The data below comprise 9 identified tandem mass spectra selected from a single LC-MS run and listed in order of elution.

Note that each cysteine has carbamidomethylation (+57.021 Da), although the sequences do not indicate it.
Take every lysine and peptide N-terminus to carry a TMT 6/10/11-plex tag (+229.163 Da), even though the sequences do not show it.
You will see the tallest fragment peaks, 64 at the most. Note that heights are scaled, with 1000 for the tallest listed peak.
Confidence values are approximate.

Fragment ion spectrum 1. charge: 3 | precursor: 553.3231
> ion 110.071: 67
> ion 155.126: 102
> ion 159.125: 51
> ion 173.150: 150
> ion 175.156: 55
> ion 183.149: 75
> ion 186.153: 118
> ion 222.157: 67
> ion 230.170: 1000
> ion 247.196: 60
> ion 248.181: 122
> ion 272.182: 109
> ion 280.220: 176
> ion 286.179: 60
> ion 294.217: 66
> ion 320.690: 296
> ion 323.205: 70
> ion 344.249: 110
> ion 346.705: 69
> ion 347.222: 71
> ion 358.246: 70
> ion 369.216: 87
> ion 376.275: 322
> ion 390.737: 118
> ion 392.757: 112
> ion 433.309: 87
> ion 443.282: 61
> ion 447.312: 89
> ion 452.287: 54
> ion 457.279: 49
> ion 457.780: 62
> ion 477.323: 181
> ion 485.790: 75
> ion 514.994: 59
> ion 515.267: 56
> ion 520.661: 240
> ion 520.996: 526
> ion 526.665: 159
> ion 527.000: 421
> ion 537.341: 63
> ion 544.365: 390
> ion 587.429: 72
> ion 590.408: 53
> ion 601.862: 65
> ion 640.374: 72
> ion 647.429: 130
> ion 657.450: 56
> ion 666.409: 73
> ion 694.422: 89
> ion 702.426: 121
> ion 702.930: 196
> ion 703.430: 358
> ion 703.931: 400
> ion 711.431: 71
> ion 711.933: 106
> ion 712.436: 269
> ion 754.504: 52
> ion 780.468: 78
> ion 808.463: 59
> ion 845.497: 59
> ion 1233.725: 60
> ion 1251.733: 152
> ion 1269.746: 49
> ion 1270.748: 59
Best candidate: KQS(+79.97)EGLTK
Match confidence: fairly confident, 90%
Calculated mass: 1656.9420 Da
Matched peaks:
230.170 → intact tag
294.217 → b1++
358.246 → b2++
376.275 → y1+
392.757 → b3-H3PO4++
457.279 → b4-H3PO4++
477.323 → y2+
485.790 → b5-H3PO4++
520.661 → p-H3PO4+++
587.429 → b1+
590.408 → y3+
647.429 → y4+
845.497 → y6-H3PO4+

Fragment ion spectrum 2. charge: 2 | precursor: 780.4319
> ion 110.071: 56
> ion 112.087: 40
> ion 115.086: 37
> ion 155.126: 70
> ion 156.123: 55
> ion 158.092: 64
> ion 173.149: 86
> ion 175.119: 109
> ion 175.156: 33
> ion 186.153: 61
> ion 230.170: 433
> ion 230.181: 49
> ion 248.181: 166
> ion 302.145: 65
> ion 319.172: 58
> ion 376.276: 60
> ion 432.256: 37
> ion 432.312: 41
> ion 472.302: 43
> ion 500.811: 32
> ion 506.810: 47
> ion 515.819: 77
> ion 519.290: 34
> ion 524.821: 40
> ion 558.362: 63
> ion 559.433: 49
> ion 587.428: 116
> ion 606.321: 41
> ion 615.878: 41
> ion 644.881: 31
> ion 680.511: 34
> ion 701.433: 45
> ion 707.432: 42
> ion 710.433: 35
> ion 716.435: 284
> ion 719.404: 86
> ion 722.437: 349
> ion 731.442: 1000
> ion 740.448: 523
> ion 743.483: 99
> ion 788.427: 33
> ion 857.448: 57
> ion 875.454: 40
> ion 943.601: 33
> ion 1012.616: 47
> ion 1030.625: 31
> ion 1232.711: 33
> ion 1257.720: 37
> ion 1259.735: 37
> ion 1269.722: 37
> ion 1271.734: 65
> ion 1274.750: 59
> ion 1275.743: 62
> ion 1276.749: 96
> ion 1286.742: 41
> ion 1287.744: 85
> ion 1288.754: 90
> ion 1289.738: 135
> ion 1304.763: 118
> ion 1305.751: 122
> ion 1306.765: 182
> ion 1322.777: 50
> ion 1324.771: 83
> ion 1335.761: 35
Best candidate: KSS(+79.97)ISSISGR
Match confidence: fairly confident, 85%
Other possibilities: KS(+79.97)SISSISGR (doubtful, 10%)
The site of the modification is ambiguous.
Calculated mass: 1558.8486 Da
Matched peaks under the best match:
112.087 → imm R-NH3
158.092 → y1-NH3+
175.119 → y1+
230.170 → intact tag
302.145 → y3-NH3+
319.172 → y3+
432.256 → y4+
472.302 → b5-H3PO4++
515.819 → b6-H3PO4++
519.290 → y5+
559.433 → a1+
587.428 → b1+
606.321 → y6+
615.878 → b8-H3PO4++
719.404 → y7+
731.442 → p-H3PO4++
743.483 → b3-H3PO4+
788.427 → y8-H3PO4+
875.454 → y9-H3PO4+
943.601 → b5-H3PO4+
1030.625 → b6-H3PO4+

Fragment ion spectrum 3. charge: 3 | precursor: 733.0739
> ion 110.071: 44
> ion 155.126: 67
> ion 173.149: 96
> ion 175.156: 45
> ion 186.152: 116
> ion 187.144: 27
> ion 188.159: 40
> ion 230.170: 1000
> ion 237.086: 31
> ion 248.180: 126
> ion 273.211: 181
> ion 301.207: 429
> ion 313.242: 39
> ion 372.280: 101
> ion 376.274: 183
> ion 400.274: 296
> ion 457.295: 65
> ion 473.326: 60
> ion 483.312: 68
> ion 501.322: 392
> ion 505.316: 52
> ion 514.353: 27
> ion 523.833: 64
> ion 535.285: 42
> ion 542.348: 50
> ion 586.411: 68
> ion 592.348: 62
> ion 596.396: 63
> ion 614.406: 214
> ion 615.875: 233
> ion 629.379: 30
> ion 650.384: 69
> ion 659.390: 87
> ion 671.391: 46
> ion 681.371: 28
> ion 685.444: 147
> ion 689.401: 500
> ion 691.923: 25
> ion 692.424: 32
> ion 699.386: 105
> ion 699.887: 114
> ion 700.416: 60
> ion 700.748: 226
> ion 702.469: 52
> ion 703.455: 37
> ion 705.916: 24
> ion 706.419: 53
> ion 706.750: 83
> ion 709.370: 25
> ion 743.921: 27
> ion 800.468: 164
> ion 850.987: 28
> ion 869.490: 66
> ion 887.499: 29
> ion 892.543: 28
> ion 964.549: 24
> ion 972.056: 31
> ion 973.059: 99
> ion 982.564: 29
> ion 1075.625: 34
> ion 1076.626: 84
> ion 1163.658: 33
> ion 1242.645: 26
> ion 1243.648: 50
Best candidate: AVTIANS(+79.97)PSKPSEK at M+1
Match confidence: fairly confident, 90%
Calculated mass: 2195.2171 Da
Matched peaks:
230.170 → intact tag
273.211 → a1+
301.207 → b1+
372.280 → a2+
376.274 → y1+
400.274 → b2+
473.326 → a3+
483.312 → b3-H2O+
501.322 → b3+
505.316 → y2+
523.833 → y5++
542.348 → internal PSK
586.411 → a4+
592.348 → y3+
596.396 → b4-H2O+
614.406 → b4+
615.875 → y7++
629.379 → internal SKPS
650.384 → y8-H3PO4++
671.391 → y4-H2O+
685.444 → b5+
689.401 → y4+

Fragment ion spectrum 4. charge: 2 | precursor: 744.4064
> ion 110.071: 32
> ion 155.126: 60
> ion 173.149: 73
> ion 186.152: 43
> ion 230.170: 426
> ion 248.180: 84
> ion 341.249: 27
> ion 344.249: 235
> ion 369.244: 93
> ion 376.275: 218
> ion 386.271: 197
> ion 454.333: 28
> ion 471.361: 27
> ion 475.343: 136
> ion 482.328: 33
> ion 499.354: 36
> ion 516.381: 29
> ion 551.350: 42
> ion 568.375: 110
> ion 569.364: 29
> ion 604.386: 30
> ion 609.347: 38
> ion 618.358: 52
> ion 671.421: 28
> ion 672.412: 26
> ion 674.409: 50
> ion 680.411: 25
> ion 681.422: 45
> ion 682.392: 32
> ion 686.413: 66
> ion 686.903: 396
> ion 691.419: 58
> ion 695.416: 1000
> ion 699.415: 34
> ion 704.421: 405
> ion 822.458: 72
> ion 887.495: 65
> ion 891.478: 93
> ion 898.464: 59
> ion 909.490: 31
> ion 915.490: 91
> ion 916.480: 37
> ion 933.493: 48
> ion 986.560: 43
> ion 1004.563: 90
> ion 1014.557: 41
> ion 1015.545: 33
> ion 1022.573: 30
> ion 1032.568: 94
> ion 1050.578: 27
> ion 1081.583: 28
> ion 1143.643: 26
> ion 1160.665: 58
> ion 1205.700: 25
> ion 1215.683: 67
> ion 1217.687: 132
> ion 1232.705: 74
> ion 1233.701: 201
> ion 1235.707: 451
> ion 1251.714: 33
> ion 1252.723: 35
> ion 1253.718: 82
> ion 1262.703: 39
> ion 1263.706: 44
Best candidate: RLS(+79.97)MSEVK
Match confidence: confident, 99%
Calculated mass: 1486.7984 Da
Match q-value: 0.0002
Matched peaks:
230.170 → intact tag
376.275 → y1+
386.271 → b1+
471.361 → a2+
475.343 → y2+
482.328 → b2-NH3+
499.354 → b2+
568.375 → b3-H3PO4+
604.386 → y3+
691.419 → y4+
695.416 → p-H3PO4++
699.415 → b4-H3PO4+
822.458 → y5+
891.478 → y6-H3PO4+
915.490 → b6-H3PO4+
1004.563 → y7-H3PO4+
1014.557 → b7-H3PO4+

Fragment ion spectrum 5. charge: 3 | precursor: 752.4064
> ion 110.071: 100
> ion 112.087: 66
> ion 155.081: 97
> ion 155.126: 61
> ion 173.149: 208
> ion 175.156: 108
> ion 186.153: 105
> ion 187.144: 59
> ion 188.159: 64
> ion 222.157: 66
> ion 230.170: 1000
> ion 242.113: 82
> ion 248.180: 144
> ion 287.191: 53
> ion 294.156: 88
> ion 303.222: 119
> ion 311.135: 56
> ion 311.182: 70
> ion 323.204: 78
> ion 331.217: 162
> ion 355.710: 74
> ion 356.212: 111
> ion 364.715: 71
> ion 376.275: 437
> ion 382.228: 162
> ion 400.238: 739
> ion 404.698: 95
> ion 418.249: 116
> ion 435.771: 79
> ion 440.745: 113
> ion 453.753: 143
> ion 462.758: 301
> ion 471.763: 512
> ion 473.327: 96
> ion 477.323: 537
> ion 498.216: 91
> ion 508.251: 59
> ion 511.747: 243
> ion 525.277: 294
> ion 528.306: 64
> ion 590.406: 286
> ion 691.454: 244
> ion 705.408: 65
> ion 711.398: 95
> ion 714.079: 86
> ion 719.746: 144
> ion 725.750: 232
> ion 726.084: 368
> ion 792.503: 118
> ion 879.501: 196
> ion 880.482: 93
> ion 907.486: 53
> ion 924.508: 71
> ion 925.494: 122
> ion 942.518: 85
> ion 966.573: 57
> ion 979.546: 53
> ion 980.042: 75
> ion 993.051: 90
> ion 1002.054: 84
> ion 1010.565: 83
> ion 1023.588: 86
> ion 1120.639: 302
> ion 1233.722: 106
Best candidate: TS(+79.97)PGRVDLPGSSTTLTK
Match confidence: confident, 99%
Calculated mass: 2254.1976 Da
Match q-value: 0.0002
Matched peaks:
112.087 → imm R-NH3
155.081 → internal PG
230.170 → intact tag
242.113 → internal PGS
287.191 → y3-NH3++
303.222 → a1+
311.182 → internal PGR
331.217 → b1+
355.710 → b5-H3PO4++
376.275 → y1+
400.238 → b2-H3PO4+
404.698 → b5++
462.758 → b7-H3PO4++
477.323 → y2+
498.216 → b2+
511.747 → b7++
525.277 → internal PGRVD
590.406 → y3+
691.454 → y4+
719.746 → p-H3PO4+++
792.503 → y5+
879.501 → y15++
924.508 → b7-H3PO4+
966.573 → y7+
1023.588 → y8+
1120.639 → y9+
1233.722 → y10+

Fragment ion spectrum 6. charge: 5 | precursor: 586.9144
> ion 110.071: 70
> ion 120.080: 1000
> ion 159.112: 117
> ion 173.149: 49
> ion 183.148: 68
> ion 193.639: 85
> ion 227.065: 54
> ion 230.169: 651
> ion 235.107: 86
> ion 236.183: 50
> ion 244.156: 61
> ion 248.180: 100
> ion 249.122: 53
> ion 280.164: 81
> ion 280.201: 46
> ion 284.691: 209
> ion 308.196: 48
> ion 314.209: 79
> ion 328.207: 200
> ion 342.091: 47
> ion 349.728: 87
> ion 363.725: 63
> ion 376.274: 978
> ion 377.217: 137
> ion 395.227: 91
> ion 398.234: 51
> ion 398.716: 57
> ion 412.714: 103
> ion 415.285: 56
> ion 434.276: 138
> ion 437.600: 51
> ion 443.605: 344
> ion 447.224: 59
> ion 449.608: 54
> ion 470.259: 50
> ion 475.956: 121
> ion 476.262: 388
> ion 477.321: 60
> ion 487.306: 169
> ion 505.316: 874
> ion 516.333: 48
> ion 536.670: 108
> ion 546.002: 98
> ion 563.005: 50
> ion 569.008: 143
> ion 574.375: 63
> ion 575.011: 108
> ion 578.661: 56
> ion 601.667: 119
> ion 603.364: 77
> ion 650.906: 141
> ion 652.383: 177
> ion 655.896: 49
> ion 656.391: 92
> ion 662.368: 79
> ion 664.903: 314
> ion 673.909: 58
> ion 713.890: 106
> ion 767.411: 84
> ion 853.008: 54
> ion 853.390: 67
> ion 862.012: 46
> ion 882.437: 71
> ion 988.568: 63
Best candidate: RLS(+79.97)SASTGKPPLSVEDDFEK
Match confidence: fairly confident, 95%
Other possibilities: RLSS(+79.97)ASTGKPPLSVEDDFEK (doubtful, 5%)
The site of the modification is ambiguous.
Calculated mass: 2929.5407 Da
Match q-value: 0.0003
Matched peaks under the best match:
120.080 → imm F
193.639 → b1++
230.169 → intact tag
244.156 → y2-H2O++
284.691 → b3-H3PO4++
308.196 → internal PPL
328.207 → b4-H3PO4++
363.725 → b5-H3PO4++
376.274 → y1+
395.227 → internal PPLS
412.714 → b5++
415.285 → internal GK
447.224 → b6-H2O++
476.262 → b9+++
487.306 → y2-H2O+
505.316 → y2+
516.333 → internal TGK
578.661 → b12+++
603.364 → internal STGK
652.383 → y3+
664.903 → b9-H3PO4++
713.890 → b9++
767.411 → y4+
862.012 → b13-H3PO4++
882.437 → y5+

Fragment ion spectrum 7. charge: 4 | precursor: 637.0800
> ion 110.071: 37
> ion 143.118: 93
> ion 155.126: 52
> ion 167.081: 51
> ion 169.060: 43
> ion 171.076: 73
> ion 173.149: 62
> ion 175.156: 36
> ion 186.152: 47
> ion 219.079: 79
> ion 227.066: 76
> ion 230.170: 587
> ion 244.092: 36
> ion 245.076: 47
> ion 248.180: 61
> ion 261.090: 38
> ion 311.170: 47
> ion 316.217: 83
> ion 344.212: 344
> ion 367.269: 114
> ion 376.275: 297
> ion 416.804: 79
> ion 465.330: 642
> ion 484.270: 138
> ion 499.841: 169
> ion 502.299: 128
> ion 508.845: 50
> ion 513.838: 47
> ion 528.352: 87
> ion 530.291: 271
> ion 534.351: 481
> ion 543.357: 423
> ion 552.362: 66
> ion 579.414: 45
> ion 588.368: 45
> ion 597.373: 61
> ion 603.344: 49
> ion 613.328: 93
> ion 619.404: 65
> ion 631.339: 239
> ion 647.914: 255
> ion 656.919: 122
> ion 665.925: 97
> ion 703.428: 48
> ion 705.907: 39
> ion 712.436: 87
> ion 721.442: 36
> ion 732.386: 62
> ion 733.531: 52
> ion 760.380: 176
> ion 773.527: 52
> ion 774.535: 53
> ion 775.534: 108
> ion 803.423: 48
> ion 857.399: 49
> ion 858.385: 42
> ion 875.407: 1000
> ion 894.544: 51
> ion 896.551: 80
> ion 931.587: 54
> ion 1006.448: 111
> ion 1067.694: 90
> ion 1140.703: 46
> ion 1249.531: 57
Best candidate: NWTEDMEGGISS(+79.97)PVKK
Match confidence: fairly confident, 90%
Other possibilities: NWTEDMEGGIS(+79.97)SPVKK (doubtful, 5%)
The site of the modification is ambiguous.
Calculated mass: 2544.2904 Da
Matched peaks under the best match:
227.066 → internal ED-H2O
230.170 → intact tag
244.092 → internal EGG
245.076 → internal ED
261.090 → internal ME
316.217 → a1+
344.212 → b1+
367.269 → y2++
376.275 → y1+
416.804 → y3++
465.330 → y4++
499.841 → y5-H3PO4++
502.299 → a2+
530.291 → b2+
543.357 → y6-H3PO4++
603.344 → a3+
613.328 → b3-H2O+
631.339 → b3+
656.919 → y9-H3PO4++
705.907 → y9++
721.442 → y10-H3PO4++
732.386 → a4+
733.531 → y2+
760.380 → b4+
857.399 → b5-H2O+
858.385 → b5-NH3+
875.407 → b5+
1006.448 → b6+
1249.531 → b9+

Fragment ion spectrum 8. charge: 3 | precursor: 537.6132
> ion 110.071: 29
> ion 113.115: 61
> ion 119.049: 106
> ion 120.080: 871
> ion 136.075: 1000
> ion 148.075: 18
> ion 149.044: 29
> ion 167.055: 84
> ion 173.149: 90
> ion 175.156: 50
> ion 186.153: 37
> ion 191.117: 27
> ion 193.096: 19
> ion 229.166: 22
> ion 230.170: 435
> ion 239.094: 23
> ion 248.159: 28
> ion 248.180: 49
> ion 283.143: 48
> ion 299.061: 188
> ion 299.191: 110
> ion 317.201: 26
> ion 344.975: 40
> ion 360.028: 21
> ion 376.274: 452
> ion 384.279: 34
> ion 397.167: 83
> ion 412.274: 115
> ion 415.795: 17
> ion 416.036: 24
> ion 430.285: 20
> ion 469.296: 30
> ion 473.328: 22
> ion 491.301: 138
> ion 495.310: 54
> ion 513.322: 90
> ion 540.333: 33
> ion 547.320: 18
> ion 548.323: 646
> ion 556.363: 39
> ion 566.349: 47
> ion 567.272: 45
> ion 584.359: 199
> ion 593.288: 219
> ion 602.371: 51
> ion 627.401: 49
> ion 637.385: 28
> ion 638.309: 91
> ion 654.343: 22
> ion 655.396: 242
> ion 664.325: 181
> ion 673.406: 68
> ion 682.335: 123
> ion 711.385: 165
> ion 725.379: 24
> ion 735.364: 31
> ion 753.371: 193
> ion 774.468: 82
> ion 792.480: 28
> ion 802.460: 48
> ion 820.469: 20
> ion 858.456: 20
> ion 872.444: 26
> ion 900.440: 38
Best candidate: S(+79.97)LTAAFYGDK
Match confidence: fairly confident, 85%
Other possibilities: SLT(+79.97)AAFYGDK (doubtful, 10%)
The site of the modification is ambiguous.
Calculated mass: 1609.8159 Da
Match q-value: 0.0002
Matched peaks under the best match:
120.080 → imm F
136.075 → imm Y
230.170 → intact tag
376.274 → y1+
397.167 → b1+
412.274 → b2-H3PO4+
491.301 → y2+
513.322 → b3-H3PO4+
548.323 → y3+
584.359 → b4-H3PO4+
593.288 → b3-H2O+
654.343 → a4+
655.396 → b5-H3PO4+
664.325 → b4-H2O+
682.335 → b4+
711.385 → y4+
725.379 → a5+
735.364 → b5-H2O+
753.371 → b5+
802.460 → b6-H3PO4+
858.456 → y5+
872.444 → a6+
900.440 → b6+

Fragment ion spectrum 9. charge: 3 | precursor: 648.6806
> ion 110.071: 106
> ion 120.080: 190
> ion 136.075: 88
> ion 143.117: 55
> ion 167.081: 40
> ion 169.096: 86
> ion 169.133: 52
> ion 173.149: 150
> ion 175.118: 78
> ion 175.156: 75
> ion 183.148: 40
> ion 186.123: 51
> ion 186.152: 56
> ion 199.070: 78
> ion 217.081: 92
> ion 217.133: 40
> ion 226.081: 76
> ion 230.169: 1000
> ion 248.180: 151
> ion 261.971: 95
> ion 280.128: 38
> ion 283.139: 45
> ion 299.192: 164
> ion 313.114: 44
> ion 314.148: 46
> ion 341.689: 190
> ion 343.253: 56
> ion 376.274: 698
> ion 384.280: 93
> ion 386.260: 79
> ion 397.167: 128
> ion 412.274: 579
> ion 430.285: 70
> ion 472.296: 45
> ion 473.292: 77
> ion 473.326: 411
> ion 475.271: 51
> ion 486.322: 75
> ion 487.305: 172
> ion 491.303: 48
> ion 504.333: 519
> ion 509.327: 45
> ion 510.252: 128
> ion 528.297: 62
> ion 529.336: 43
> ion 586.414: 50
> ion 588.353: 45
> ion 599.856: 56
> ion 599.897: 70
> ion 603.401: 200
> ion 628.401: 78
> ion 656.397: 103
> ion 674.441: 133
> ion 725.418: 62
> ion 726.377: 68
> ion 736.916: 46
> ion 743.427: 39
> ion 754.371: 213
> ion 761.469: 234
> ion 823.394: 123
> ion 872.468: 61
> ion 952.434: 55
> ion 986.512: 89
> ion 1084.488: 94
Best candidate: S(+79.97)LPFSENVSAVQK
Match confidence: confident, 99%
Calculated mass: 1943.0171 Da
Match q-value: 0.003
Matched peaks:
120.080 → imm F
199.070 → internal SE-H2O
217.081 → internal SE
230.169 → intact tag
376.274 → y1+
397.167 → b1+
412.274 → b2-H3PO4+
486.322 → y2-H2O+
487.305 → y2-NH3+
504.333 → y2+
509.327 → b3-H3PO4+
510.252 → b2+
603.401 → y3+
656.397 → b4-H3PO4+
674.441 → y4+
726.377 → a4+
743.427 → b5-H3PO4+
754.371 → b4+
761.469 → y5+
823.394 → b5-H2O+
872.468 → b6-H3PO4+
952.434 → b6-H2O+
986.512 → b7-H3PO4+
1084.488 → b7+

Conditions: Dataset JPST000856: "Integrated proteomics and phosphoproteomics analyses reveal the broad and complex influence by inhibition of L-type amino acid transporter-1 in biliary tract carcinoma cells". Sample organism: Homo sapiens. Experimental condition: strain: HuCCT1; material: biliary tract cancer cells; extract: IMAC phosphopeptide enrichment. The peptides come from proteins digested with trypsin. The spectra were recorded on Q Exactive.